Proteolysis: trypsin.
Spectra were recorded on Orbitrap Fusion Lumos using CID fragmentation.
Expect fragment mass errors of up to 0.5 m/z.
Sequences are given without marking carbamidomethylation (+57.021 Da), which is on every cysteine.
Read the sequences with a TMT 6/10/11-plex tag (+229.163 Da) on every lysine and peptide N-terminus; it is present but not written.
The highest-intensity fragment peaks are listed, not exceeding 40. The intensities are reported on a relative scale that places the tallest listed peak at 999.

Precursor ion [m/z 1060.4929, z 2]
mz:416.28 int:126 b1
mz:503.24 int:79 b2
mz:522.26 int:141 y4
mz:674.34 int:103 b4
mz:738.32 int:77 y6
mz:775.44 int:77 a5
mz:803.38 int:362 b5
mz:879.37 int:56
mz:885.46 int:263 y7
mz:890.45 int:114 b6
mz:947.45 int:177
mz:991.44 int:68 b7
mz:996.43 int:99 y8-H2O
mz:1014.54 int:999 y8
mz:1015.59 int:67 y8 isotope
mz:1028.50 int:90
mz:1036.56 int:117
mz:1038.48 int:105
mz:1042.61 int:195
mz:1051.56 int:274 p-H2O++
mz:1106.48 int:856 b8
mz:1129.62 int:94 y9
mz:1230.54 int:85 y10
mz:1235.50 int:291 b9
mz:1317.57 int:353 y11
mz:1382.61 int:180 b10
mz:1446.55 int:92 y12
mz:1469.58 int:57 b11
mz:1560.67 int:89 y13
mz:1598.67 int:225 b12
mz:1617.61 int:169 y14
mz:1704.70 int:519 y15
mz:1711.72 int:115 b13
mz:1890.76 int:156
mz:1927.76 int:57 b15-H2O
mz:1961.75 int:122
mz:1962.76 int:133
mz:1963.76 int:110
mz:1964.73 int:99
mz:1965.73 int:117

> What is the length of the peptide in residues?
The peptide is 16 residues long.

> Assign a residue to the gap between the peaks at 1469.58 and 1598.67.
The interval measures 129.09 and matches glutamate (E), residue mass 129.04.

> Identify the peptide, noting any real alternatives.
WSGNESTDEFSELSFR 99%

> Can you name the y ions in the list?
y4, y6, y7, y8, y9, y10, y11, y12, y13, y14 and y15.

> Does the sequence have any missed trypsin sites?
Count: 0.

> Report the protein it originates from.
Leucine-rich repeat and calponin homology domain-containing protein 4 (LRCH4, O75427), residues 312 to 327.

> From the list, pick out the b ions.
b1, b2, b4, b5, b6, b7, b8, b9, b10, b11, b12 and b13.